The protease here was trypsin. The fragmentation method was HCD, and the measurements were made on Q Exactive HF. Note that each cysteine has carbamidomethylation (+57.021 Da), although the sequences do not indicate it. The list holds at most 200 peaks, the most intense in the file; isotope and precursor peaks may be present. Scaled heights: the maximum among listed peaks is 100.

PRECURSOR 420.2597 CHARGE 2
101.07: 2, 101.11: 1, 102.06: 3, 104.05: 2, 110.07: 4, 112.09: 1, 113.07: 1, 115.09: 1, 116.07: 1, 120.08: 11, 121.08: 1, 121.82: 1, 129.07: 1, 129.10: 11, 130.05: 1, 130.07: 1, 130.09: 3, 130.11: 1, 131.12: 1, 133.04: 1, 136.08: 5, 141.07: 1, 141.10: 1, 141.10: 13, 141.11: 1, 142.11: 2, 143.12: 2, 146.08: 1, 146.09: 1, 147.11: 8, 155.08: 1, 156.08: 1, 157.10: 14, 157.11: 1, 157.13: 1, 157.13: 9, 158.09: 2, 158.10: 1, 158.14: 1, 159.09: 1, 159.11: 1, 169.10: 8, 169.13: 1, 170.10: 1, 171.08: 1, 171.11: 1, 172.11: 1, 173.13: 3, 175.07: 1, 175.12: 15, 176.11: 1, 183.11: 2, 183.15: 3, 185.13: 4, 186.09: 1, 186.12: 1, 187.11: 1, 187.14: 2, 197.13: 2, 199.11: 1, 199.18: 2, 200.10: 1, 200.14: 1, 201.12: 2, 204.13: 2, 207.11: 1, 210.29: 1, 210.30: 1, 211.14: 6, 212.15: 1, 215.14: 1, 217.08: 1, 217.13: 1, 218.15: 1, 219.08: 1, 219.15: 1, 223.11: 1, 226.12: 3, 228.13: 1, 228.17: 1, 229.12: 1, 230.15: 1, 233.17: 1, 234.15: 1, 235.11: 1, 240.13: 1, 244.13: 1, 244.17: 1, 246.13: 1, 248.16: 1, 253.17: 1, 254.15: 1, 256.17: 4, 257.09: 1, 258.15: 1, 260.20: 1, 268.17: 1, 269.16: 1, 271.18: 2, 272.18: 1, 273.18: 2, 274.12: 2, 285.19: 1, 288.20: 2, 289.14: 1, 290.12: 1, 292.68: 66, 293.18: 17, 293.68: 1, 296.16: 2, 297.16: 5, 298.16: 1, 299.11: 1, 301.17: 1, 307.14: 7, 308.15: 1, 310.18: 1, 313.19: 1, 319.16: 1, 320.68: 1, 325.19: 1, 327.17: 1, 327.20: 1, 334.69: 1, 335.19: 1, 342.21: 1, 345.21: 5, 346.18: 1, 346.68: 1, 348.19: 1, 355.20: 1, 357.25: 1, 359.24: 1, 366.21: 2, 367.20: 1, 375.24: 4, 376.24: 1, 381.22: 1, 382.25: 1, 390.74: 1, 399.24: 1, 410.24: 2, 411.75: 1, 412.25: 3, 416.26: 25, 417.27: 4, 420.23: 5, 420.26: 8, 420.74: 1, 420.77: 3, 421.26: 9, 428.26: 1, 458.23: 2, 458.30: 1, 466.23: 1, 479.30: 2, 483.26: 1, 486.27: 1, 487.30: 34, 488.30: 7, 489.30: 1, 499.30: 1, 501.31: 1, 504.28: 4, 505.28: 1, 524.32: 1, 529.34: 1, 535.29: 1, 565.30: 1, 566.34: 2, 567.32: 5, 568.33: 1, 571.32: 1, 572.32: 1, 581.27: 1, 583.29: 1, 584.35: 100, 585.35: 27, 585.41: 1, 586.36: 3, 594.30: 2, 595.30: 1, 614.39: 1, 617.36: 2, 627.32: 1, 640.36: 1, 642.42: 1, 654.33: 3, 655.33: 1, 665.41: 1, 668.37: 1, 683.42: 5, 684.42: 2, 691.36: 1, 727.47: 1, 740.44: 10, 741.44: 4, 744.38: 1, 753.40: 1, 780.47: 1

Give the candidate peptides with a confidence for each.
1) VGVPAGALR	0.99

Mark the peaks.
175.12 is y1 +R; 288.20 is y2 +L; 359.24 is y3 +A; 416.26 is y4 +G; 487.30 is y5 +A; 584.35 is y6 +P; 292.68 is y6²⁺; 683.42 is y7 +V; 342.21 is y7²⁺; 740.44 is y8 +G; 157.10 is b2 +VG; 256.17 is b3 +V; 157.11 is y1-H2O; 158.09 is y1-NH3; 271.18 is y2-NH3; 399.24 is y4-NH3; 567.32 is y6-NH3; 129.10 is a2; 228.17 is a3; 101.07 is internal-AG-CO; 129.07 is internal-AG; 141.10 is internal-PA-CO; 157.13 is internal-AL-CO; 169.10 is internal-PA; 169.13 is internal-VP-CO; 185.13 is internal-AL; 197.13 is internal-VP; 200.10 is internal-AGA; 226.12 is internal-PAG; 254.15 is internal-GVP; 268.17 is internal-VPA; 297.16 is internal-PAGA; 313.19 is internal-AGAL; 325.19 is internal-GVPA; 410.24 is internal-PAGAL; 112.09 is R-NH3 immonium; 142.11 is internal-PA-CO isotope; 158.14 is internal-AL-CO isotope; 170.10 is internal-PA isotope; 293.18 is y6²⁺ isotope; 293.68 is y6²⁺ 2nd isotope; 298.16 is internal-PAGA isotope; 417.27 is y4 isotope; 488.30 is y5 isotope; 489.30 is y5 2nd isotope; 568.33 is y6-NH3 isotope; 585.35 is y6 isotope; 586.36 is y6 2nd isotope; 684.42 is y7 isotope; 741.44 is y8 isotope